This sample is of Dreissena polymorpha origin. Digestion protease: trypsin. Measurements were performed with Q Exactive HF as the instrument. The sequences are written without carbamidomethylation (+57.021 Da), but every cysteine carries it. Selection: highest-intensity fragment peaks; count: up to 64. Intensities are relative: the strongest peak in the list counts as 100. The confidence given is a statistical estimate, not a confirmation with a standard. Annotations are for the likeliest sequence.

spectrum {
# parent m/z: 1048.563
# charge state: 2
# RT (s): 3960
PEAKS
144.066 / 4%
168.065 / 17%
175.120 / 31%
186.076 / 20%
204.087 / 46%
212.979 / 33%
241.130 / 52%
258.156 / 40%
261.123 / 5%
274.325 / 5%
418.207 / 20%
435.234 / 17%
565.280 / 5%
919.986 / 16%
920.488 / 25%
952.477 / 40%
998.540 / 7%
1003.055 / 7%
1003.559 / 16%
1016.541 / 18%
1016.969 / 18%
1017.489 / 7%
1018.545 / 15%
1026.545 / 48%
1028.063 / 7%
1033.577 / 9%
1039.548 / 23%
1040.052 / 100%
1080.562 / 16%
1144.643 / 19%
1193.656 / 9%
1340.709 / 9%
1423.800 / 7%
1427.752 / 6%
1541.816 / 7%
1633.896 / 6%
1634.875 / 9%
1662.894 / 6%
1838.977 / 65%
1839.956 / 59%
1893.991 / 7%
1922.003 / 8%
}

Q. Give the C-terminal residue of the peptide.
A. R (arginine).

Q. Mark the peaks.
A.
- y1, 175.120
- b2-NH3, 241.130
- b2, 258.156
- internal-PY, 261.123
- y3-NH3, 418.207
- y3, 435.234
- y4-NH3, 565.280
- y15++, 919.986
- y15++ isotope, 920.488
- y7, 952.477
- b9-H2O, 998.540
- b9, 1016.541
- parent-H2O++, 1039.548
- parent-NH3++, 1040.052
- y8, 1080.562
- b10, 1144.643
- y9, 1193.656
- y10, 1340.709
- y11, 1427.752
- y12, 1541.816
- y15, 1838.977
- b16, 1922.003

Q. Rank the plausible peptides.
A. TRPSLNSFIKPICFPYR (confidence 99%)

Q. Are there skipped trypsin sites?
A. No.

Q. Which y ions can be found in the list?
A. y1, y3, y7, y8, y9, y10, y11, y12 and y15.

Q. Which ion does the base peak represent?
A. The annotation at m/z 1040.052 is parent-NH3++, which stands for the whole peptide after loss of ammonia.